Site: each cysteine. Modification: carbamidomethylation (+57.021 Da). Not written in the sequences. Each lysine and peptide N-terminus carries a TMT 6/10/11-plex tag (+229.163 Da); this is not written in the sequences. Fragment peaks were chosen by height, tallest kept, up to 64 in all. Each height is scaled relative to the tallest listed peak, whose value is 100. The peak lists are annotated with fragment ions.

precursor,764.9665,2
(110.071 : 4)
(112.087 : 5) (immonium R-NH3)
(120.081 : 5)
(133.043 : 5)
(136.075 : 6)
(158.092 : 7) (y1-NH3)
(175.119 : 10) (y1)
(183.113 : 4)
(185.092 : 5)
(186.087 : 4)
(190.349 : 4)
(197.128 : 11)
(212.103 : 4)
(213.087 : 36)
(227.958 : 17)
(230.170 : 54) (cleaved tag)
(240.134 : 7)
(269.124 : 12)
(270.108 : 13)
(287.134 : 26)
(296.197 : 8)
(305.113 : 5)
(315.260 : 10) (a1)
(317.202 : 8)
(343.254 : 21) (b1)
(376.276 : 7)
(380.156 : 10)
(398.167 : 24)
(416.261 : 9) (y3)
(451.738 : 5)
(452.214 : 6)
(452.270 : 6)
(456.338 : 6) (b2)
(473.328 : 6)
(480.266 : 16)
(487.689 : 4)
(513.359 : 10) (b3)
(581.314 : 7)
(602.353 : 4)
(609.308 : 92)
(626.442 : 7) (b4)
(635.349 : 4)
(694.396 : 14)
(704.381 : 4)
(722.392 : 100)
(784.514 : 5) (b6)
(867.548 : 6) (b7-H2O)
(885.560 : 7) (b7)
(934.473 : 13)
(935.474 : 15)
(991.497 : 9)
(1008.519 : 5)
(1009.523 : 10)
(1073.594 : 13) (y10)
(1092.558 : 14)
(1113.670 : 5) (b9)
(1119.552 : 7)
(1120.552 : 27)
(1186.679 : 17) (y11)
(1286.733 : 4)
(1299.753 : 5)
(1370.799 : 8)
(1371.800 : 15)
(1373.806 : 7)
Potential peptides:
#1 LLGLTGTVEQIR (high)
Molecular formula: C65[13C]4H122N17[15N]O20; Intensity explained: 23%; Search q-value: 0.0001; Source protein: AT19154p (Scox, Q9VMX4); Precursor neutral mass: 1527.918 Da

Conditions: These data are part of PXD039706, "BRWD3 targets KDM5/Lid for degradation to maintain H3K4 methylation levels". Origin (species): Drosophila melanogaster. Recorded for this sample: material: embryos; time: 18-24 h after egg laying; extract: anti-HA immunoprecipitation; mixed conditions: BRWD3-HA IP and Oregon-R control IP, 3 replicates each. Protease: trypsin. Mass spectrometer Orbitrap Fusion, fragmentation HCD.